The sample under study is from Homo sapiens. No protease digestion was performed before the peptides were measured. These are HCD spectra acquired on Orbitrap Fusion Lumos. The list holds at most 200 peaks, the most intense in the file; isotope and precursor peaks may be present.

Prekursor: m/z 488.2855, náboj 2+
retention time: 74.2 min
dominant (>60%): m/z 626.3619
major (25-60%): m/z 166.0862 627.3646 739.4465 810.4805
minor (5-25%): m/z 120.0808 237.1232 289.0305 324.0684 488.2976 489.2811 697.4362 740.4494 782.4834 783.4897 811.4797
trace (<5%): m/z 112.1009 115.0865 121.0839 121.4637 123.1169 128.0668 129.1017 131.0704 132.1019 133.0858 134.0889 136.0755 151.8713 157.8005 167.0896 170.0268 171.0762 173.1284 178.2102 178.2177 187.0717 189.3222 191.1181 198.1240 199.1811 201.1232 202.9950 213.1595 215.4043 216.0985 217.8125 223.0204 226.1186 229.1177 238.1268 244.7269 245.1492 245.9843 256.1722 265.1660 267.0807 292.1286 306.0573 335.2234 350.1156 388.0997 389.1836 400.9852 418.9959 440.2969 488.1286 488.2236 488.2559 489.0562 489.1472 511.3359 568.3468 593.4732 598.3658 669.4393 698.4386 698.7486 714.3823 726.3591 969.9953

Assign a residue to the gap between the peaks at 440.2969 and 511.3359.
Taking the difference yields 71.0390, in agreement with alanine (A), residue mass 71.0371.

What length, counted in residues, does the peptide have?
Length: 9 residues.

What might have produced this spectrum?
RVALADIAF
Assignment confidence: 0.99
Other possibilities: none close

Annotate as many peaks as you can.
166.0862: y1, 237.1232: y2, 440.2969: b4, 511.3359: b5, 626.3619: b6, 739.4465: b7, 810.4805: b8, 598.3658: a6, 782.4834: a8, 187.0717: AD internal, 201.1232: DI-CO internal, 229.1177: DI internal, 120.0808: Imm-F, 121.0839: Imm-F+i, 167.0896: y1+i, 238.1268: y2+i, 627.3646: b6+i, 740.4494: b7+i, 783.4897: a8+i, 811.4797: b8+i

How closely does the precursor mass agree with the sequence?
Theory gives m/z 488.2847; the error is then +1.6 ppm.